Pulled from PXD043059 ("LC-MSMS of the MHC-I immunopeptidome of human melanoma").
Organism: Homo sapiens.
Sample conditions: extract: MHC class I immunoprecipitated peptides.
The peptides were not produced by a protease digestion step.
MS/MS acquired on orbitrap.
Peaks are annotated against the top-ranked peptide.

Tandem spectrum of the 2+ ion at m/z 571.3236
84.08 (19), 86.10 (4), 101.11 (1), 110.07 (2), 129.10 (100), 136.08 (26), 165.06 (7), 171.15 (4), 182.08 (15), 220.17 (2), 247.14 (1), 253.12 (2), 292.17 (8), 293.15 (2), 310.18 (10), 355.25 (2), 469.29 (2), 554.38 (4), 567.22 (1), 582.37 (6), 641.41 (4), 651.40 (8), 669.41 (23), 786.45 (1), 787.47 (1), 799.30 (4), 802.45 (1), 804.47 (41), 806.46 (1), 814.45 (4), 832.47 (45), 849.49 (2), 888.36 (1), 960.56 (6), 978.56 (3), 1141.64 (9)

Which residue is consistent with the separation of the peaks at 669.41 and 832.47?
Taking the difference yields 163.06, in agreement with tyrosine (Y), residue mass 163.06.

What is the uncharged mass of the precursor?
Take the m/z, subtract 1.00728, multiply what remains by 2, and you get 1140.633 Da.

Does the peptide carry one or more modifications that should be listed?
No, there is none to report.

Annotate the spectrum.
182.08 [y1 +Y]; 310.18 [y2 +K]; 355.25 [b3 +VVR]; 469.29 [b4 +N]; 582.37 [b5 +I]; 669.41 [b6 +S]; 832.47 [b7 +Y]; 960.56 [b8 +K]; 292.17 [y2-H2O]; 293.15 [y2-NH3]; 651.40 [b6-H2O]; 814.45 [b7-H2O]; 171.15 [a2]; 554.38 [a5]; 641.41 [a6]; 804.47 [a7]; 1141.64 [precursor]; 86.10 [L/I immonium]; 101.11 [K immonium]; 136.08 [Y immonium]

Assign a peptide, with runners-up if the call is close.
VVRNISYKY
P(correct): 99%

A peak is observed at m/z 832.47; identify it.
m/z 832.47 corresponds to b7, i.e. the first 7 residues (VVRNISY), charge 1+.

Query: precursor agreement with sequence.
With a calculated m/z of 571.3218, the error comes to +3.1 ppm.